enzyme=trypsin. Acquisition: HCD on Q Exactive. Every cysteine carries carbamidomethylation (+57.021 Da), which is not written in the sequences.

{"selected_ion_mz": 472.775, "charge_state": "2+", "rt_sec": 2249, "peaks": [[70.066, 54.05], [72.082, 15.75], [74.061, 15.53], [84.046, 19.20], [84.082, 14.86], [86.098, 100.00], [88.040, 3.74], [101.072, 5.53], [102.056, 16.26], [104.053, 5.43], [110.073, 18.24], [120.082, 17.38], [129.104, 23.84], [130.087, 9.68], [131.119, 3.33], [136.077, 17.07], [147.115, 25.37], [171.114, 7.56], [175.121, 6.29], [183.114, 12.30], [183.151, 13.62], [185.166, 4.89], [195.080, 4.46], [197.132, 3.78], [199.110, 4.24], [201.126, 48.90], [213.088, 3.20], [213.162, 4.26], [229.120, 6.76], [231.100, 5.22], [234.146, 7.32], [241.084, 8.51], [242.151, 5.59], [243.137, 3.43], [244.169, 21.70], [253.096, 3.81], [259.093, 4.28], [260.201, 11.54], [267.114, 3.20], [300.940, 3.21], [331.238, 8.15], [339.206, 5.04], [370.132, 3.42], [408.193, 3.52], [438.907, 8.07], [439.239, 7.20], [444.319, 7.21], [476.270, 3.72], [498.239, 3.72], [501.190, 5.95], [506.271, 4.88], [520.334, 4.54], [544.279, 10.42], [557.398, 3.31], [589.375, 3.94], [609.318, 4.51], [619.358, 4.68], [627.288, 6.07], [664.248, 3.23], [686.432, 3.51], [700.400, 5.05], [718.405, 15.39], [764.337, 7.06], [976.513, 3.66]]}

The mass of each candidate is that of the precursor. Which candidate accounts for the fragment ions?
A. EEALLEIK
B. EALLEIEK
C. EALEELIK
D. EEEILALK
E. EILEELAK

D
Matched b and y ions: 4 for A, 1 for B, 2 for C, 7 for D and 3 for E.

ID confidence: 0.99
Peak assignments:
147.115  y1
260.201  y2
331.238  y3
444.319  y4
557.398  y5
686.432  y6
259.093  b2
129.104  y1-H2O
130.087  y1-NH3
241.084  b2-H2O
370.132  b3-H2O
102.056  a1
231.100  a2
84.046  immonium E-H2O
84.082  immonium K-NH3
86.098  immonium L/I